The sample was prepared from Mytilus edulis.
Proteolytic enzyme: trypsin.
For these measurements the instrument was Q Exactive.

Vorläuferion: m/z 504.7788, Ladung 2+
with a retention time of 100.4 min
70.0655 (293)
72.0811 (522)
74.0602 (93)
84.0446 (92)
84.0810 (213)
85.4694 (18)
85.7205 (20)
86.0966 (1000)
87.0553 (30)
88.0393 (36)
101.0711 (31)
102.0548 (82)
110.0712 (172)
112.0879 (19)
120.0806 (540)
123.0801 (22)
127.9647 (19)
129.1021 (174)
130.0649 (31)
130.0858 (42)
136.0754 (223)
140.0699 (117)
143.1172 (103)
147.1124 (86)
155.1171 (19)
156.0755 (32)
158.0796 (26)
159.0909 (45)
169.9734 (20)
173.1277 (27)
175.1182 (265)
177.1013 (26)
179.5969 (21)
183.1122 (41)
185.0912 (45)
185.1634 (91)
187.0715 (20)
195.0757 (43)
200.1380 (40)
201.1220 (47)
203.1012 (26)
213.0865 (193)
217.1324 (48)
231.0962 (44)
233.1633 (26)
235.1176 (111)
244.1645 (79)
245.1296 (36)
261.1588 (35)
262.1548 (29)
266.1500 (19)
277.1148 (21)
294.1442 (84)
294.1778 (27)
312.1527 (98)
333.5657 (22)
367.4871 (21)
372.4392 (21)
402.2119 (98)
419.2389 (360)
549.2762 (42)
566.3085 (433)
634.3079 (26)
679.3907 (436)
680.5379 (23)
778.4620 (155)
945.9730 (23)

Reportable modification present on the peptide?
None.

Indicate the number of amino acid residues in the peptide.
Residues: 8.

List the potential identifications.
ETVIFPFR
Estimated confidence: secure, 98%

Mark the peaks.
* 86.10 = Imm-L/I
* 120.08 = Imm-F
* 72.08 = Imm-V
* 679.39 = y5
* 566.31 = y4
* 419.24 = y3
* 70.07 = Imm-P
* 175.12 = y1
* 213.09 = b2-H2O
* 778.46 = y6
* 402.21 = y3-NH3
* 312.15 = b3-H2O
* 74.06 = Imm-T
* 84.04 = Imm-E-H2O
* 102.05 = a1
* 217.13 = int. FP-CO
* 201.12 = int. TV
* 231.10 = b2
* 549.28 = y4-NH3
* 183.11 = int. TV-H2O
* 245.13 = int. FP
* 261.16 = int. IF
* 173.13 = int. TV-CO
* 203.10 = a2
* 233.16 = int. IF-CO
* 112.09 = Imm-R-NH3

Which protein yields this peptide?
ATAD1 (MEDL_15732, A0A8S3QWH9), residues 168 to 175 (other genes whose proteins hold it: 2).

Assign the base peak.
Peak m/z 86.0966 -> Imm-L/I: the immonium ion of leucine or isoleucine.

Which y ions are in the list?
y1, y3, y4, y5 and y6.